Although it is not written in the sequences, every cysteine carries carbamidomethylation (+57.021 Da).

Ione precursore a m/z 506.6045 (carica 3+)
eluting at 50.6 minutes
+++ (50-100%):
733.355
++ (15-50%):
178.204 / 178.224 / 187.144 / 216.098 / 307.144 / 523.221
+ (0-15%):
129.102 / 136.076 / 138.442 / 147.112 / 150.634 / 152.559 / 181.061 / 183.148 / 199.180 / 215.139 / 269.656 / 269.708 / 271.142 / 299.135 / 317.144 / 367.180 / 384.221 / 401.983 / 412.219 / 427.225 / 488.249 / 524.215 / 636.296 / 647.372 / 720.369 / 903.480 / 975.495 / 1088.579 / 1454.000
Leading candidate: SQTILK(gg)PLSECK
Assignment confidence: firm, 99%
Other candidates: none
PTMs: a diglycine remnant of ubiquitin on K6
Monoisotopic mass: 1516.7919 Da
Precursor error: -0.2 ppm
Species: Homo sapiens
Order not shown by the fragments: S1-Q2, S9-E10
Assigned peaks:
147.112: y1
307.144: y2
523.221: y4
636.296: y5
733.355: y6
367.180: y6^2
975.495: y7
488.249: y7^2
1088.579: y8
216.098: b2
317.144: b3
129.102: y1-18
299.135: b3-18
412.219: b4-18
384.221: b6-18^2
187.144: TI-28 internal
215.139: TI internal

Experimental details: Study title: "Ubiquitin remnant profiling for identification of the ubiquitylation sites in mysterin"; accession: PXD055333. Taxon: Homo sapiens. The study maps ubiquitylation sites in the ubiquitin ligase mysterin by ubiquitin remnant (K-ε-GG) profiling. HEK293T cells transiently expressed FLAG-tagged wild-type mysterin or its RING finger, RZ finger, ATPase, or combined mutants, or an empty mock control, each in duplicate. Conditions of this sample: strain: HEK293T; material: cells; genotype: mysterin RING finger mutant (H4014N) overexpression; extract: K-ε-GG ubiquitin remnant peptide enrichment. The protease here was trypsin. Spectra were recorded on Orbitrap Fusion Lumos using HCD fragmentation.